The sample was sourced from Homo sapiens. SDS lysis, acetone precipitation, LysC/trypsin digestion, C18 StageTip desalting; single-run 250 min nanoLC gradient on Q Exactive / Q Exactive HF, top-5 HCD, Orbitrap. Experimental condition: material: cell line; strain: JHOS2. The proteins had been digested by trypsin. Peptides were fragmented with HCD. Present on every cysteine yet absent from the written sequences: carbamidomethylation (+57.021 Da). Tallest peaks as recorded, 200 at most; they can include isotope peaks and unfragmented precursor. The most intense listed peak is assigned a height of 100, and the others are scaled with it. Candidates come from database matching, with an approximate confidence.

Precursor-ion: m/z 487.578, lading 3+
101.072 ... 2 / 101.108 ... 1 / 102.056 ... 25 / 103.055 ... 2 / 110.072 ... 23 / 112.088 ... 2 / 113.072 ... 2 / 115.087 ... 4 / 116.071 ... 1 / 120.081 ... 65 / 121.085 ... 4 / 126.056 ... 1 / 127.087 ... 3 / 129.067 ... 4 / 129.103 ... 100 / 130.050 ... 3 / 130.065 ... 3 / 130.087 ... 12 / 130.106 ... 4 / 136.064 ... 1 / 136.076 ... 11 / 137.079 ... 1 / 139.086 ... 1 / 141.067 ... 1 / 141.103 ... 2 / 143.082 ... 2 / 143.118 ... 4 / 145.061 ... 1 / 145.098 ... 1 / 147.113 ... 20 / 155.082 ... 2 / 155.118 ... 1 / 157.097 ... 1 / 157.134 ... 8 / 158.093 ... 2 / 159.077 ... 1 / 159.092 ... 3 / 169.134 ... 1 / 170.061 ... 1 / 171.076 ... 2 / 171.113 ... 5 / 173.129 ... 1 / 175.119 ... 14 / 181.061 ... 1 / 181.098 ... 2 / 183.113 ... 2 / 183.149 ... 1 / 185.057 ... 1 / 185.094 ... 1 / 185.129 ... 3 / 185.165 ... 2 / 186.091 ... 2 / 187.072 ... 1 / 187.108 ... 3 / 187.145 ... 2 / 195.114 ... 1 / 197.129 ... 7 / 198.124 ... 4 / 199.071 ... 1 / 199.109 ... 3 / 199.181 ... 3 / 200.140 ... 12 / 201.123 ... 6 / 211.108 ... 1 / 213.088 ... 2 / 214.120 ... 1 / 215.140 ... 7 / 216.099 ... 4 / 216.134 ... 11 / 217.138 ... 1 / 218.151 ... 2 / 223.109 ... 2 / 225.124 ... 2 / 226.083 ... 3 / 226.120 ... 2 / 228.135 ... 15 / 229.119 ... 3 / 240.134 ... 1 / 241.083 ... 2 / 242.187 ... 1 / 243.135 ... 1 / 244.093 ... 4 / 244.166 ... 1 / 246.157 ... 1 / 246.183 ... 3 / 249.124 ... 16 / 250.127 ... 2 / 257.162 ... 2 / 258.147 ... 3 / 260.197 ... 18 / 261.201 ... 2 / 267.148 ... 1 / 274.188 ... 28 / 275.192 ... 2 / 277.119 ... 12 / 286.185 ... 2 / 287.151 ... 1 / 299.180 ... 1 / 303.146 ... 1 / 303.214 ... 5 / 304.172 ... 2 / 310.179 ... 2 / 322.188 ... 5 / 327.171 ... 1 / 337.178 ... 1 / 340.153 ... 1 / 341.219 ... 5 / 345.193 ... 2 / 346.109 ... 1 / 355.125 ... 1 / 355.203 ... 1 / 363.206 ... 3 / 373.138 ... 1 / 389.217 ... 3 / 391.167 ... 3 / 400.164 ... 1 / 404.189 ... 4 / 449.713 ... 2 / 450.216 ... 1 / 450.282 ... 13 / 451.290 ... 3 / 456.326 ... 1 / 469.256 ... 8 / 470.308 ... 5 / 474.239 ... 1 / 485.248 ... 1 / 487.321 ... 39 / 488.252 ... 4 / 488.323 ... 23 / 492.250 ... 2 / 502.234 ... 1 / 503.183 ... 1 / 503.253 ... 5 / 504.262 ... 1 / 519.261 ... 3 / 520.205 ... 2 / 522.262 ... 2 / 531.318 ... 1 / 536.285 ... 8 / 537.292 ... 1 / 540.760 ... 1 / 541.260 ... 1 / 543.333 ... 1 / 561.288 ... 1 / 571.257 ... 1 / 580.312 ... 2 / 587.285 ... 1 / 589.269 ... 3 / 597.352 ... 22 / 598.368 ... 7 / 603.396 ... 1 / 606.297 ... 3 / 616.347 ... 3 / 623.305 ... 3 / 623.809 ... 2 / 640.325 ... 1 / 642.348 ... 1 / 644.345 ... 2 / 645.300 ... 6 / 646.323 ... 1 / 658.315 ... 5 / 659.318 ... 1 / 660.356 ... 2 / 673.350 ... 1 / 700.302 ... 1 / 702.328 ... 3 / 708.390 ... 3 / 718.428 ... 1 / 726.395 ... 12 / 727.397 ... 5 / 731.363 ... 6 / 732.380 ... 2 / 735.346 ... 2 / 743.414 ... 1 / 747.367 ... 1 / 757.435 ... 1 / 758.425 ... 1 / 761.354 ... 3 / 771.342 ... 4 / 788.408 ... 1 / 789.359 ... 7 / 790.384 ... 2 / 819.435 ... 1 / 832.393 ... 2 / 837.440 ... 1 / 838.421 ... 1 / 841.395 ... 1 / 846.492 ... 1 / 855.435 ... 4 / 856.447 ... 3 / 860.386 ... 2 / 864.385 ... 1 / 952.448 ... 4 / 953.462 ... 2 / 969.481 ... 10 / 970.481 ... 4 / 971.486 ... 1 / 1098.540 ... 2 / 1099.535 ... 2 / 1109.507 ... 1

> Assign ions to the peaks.
| m/z | ion |
|---|---|
| 147.11 | y1 +K |
| 303.21 | y2 +R |
| 450.28 | y3 +F |
| 597.35 | y4 +F |
| 299.18 | y4²⁺ |
| 726.40 | y5 +E |
| 855.44 | y6 +E |
| 969.48 | y7 +N |
| 485.25 | y7²⁺ |
| 1098.54 | y8 +E |
| 623.31 | y9²⁺ +F |
| 216.13 | b2 +SK |
| 363.21 | b3 +F |
| 492.25 | b4 +E |
| 606.30 | b5 +N |
| 735.35 | b6 +E |
| 864.39 | b7 +E |
| 129.10 | y1-H2O |
| 130.09 | y1-NH3 |
| 286.19 | y2-NH3 |
| 708.39 | y5-H2O |
| 837.44 | y6-H2O |
| 838.42 | y6-NH3 |
| 952.45 | y7-NH3 |
| 540.76 | y8-H2O²⁺ |
| 541.26 | y8-NH3²⁺ |
| 198.12 | b2-H2O |
| 199.11 | b2-NH3 |
| 345.19 | b3-H2O |
| 474.24 | b4-H2O |
| 589.27 | b5-NH3 |
| 571.26 | b9-NH3²⁺ |
| 355.13 | int. ENE-H2O |
| 373.14 | int. ENE |
| 519.26 | int. KFEN |
| 520.21 | int. FENE |
| 101.11 | imm K |
| 102.06 | imm E |
| 112.09 | imm R-NH3 |
| 120.08 | imm F |
| 121.09 | imm F iso1 |
| 217.14 | b2 iso1 |
| 623.81 | y9²⁺ iso1 |
| 727.40 | y5 iso1 |
| 970.48 | y7 iso1 |
| 971.49 | y7 iso2 |
| 1099.54 | y8 iso1 |

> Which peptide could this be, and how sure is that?
SKFENEEFFRK (prob. 99%)